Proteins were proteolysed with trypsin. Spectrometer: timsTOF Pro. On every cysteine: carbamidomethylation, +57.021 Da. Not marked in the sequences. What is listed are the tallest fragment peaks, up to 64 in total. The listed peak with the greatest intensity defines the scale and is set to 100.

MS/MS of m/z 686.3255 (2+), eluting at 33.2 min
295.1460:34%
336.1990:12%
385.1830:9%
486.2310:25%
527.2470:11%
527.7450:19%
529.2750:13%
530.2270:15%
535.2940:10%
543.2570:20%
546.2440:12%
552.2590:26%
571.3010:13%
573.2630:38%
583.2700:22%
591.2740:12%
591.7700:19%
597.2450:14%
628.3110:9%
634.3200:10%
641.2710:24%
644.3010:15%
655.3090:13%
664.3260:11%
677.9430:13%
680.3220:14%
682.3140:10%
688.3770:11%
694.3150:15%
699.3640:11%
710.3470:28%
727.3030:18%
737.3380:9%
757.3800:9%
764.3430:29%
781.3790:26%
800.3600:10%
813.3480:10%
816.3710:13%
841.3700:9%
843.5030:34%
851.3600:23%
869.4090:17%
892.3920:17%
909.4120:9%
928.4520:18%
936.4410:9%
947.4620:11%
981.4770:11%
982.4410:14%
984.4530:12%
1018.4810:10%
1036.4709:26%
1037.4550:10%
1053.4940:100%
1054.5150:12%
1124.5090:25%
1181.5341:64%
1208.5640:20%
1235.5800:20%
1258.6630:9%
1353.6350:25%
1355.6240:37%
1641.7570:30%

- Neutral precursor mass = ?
  Take the m/z, subtract 1.00728, multiply what remains by 2, and you get 1370.636 Da.

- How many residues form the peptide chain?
  The peptide is 15 residues long.

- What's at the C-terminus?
  Threonine (T).

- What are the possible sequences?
  1. FFMGNLASGGAAGAT - 0.99

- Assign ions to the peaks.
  {"1053.49": "b11+", "1181.53": "b13+", "573.26": "y8-H2O+", "295.15": "b2+", "764.34": "b7-NH3+", "710.35": "b6+", "1036.47": "b11-NH3+", "781.38": "b7+", "1124.51": "b12+", "486.23": "y7-H2O+", "851.36": "b8-NH3+", "928.45": "y12-H2O+", "644.30": "y9-H2O+", "982.44": "b10+", "597.25": "b5+", "591.27": "y8+", "757.38": "y10-H2O+"}